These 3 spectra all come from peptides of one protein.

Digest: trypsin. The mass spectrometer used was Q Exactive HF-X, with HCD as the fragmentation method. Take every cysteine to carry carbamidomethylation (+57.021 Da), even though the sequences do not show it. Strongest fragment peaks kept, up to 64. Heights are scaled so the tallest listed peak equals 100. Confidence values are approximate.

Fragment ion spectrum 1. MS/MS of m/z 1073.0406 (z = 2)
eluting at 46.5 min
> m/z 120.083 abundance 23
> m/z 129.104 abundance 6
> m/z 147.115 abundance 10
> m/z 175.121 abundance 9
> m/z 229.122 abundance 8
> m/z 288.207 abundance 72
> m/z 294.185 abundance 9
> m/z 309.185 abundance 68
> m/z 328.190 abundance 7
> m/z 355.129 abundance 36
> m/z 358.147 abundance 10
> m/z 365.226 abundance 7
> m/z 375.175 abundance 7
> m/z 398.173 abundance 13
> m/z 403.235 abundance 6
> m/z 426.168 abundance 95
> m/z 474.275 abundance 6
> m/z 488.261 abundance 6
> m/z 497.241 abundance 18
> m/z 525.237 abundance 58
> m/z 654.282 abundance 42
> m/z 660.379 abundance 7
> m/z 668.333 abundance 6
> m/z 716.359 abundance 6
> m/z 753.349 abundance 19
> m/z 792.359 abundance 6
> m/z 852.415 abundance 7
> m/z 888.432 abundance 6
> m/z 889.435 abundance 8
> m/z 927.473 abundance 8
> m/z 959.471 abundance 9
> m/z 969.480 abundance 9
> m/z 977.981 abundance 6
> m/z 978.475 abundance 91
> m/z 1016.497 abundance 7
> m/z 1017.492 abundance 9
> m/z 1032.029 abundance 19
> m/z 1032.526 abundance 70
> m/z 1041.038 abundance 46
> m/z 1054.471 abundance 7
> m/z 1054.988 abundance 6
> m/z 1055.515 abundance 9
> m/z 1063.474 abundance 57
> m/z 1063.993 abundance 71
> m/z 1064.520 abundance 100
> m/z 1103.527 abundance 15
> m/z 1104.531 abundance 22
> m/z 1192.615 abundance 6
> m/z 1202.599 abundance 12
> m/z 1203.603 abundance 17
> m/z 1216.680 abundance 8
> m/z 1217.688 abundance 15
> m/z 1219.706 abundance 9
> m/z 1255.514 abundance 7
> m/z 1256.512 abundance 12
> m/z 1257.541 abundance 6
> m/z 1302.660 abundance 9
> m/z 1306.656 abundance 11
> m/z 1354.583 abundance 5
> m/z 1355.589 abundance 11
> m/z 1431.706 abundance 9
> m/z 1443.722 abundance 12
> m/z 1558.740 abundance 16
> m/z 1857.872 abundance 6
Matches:
1) QVM[Oxidation]LVDHNEFQQSVADIR [very strong]
Fragment annotation: y1 (175.121); y2 (288.207); y3 (403.235); y4 (474.275); y6 (660.379); y10 (1192.615); y11 (1306.656); y12 (1443.722); y13 (1558.740); y16^2 (959.471); b3 (375.175); b4 (488.261); b16 (1857.872); y16-64^2 (927.473); b3-17 (358.147); precursor-64^2 (1041.038); precursor-17^2 (1064.520); int LVD (328.190); imm. F (120.083)

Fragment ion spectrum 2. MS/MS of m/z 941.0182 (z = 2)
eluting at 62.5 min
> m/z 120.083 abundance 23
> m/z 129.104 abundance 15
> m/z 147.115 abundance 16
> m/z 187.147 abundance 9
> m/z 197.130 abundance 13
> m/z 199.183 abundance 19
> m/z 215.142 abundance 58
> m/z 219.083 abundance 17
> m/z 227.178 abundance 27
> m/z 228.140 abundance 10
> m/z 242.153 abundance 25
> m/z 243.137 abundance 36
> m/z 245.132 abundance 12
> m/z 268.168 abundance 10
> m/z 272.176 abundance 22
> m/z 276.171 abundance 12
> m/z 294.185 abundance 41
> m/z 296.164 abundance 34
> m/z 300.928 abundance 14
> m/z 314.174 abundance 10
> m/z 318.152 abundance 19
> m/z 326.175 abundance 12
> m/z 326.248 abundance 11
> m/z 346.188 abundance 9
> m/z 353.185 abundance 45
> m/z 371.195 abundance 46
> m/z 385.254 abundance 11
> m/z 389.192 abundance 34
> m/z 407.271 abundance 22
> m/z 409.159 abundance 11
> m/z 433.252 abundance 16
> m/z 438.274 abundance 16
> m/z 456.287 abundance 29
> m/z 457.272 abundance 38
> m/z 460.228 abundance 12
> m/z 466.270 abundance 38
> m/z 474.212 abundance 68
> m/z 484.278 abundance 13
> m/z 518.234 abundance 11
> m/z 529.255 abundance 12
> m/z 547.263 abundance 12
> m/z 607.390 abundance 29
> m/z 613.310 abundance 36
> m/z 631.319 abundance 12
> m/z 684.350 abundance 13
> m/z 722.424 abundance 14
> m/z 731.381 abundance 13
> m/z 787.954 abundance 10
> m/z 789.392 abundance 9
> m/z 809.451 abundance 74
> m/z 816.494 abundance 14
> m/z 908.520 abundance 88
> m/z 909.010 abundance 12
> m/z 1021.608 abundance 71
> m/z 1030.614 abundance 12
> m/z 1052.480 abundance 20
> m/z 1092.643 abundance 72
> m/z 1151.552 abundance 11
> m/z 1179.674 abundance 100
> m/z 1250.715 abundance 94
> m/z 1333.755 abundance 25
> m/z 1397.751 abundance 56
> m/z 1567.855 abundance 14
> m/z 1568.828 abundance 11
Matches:
1) EIAGLM[Oxidation]ASAIVSDSLLFK [very strong]
Fragment annotation: y1 (147.115); y2 (294.185); y3 (407.271); y5 (607.390); y6 (722.424); y7 (809.451); y8 (908.520); y9 (1021.608); y10 (1092.643); y11 (1179.674); y12 (1250.715); y13 (1397.751); y15 (1567.855); b2 (243.137); b3 (314.174); b4 (371.195); b5 (484.278); b6 (631.319); b8 (789.392); y1-18 (129.104); y13-64 (1333.755); b3-18 (296.164); b4-18 (353.185); b5-18 (466.270); b6-18 (613.310); b7-18 (684.350); a2 (215.142); a5 (456.287); int LL-28 (199.183); int M[Oxidation]A (219.083); int LL (227.178); int IAG (242.153); int GLM[Oxidation] (318.152); int AGLM[Oxidation] (389.192); imm. F (120.083)

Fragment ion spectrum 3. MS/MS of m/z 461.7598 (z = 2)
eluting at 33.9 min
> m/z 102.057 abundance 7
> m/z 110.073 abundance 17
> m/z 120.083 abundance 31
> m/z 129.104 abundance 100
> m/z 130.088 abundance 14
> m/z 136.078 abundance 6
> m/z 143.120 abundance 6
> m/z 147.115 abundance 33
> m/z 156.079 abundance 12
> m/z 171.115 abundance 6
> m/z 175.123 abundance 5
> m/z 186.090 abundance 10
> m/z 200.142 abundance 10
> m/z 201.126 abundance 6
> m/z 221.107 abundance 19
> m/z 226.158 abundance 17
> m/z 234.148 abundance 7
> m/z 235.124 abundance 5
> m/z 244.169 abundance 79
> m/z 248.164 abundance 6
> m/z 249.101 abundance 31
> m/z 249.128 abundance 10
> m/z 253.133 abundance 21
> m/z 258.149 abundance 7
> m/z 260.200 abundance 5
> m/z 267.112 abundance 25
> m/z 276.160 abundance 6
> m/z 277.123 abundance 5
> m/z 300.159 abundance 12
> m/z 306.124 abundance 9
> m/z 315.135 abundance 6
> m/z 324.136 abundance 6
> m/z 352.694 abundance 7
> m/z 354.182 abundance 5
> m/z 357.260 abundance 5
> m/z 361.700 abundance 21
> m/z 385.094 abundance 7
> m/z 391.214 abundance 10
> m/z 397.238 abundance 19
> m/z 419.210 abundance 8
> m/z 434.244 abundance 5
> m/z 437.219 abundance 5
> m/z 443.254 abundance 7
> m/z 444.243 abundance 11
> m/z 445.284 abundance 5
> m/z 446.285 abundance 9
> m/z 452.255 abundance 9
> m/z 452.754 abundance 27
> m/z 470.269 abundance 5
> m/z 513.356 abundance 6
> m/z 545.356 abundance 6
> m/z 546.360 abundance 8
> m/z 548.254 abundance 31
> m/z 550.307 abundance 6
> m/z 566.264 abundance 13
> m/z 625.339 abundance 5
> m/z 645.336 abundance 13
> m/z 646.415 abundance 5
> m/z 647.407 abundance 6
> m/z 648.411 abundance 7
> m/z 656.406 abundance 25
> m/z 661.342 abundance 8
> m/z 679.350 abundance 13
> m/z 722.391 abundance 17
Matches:
1) EHGIEIPK [very strong]
Fragment annotation: y1 (147.115); y2 (244.169); y6 (656.406); y7^2 (397.238); b2 (267.112); b3 (324.136); b4 (437.219); b5 (566.264); b6 (679.350); y1-18 (129.104); y1-17 (130.088); y2-18 (226.158); b2-18 (249.101); b3-18 (306.124); b4-18 (419.210); b5-18 (548.254); b6-18 (661.342); a1 (102.057); precursor-18^2 (452.754); int GI-28 (143.120); int GI (171.115); int GIE (300.159); imm. H (110.073)

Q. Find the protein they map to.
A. Probable manganese-dependent inorganic pyrophosphatase (ppaC, A0AAW9JYZ6, Carnobacterium maltaromaticum).

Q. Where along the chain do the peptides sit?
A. QVMLVDHNEFQQSVADIR (70-87), EHGIEIPK (129-136), EIAGLMASAIVSDSLLFK (137-154).

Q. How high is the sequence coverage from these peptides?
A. 44 of 308 amino acid residues (14%).